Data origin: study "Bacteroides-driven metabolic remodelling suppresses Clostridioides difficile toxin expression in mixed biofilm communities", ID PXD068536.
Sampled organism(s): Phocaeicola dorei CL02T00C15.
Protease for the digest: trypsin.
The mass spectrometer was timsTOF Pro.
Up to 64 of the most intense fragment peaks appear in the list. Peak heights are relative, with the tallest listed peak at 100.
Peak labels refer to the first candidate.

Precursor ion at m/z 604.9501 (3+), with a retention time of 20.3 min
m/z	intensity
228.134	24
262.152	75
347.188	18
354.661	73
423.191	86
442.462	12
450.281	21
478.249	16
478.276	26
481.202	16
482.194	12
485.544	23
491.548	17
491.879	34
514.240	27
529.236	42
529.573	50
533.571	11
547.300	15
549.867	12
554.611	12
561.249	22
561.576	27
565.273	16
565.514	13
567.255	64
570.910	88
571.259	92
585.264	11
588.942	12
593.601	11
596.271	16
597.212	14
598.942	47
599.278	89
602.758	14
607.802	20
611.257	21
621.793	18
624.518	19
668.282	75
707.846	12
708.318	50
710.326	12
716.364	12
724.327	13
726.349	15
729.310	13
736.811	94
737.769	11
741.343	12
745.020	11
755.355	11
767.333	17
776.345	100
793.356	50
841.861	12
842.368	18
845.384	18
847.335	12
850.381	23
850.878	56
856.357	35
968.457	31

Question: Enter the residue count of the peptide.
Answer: Length: 15 residues.

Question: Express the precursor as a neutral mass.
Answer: 1811.828 Da = 3 × (m/z − 1.00728).

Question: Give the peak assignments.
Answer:
ion	m/z
b2	228.134
y2	262.152
y6++	354.661
y7++	423.191
a4	450.281
b4	478.276
y12+++	491.548
y4	514.240
y13+++	529.236
y13+++ iso1	529.573
y14+++	567.255
y5	571.259
p-H2O+++	598.942
p-NH3+++	599.278
y10++	611.257
b10++	621.793
y11++	668.282
y6	708.318
b12-NH3++	710.326
y12++	736.811
b13-H2O++	767.333
b13++	776.345
y13++	793.356
y14-NH3++	841.861
y14-NH3++ iso1	842.368
y7	845.384
y14++	850.381
b8	968.457

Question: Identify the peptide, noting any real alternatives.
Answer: INIHNNFDHHGHDSR
Chance of being right: 99%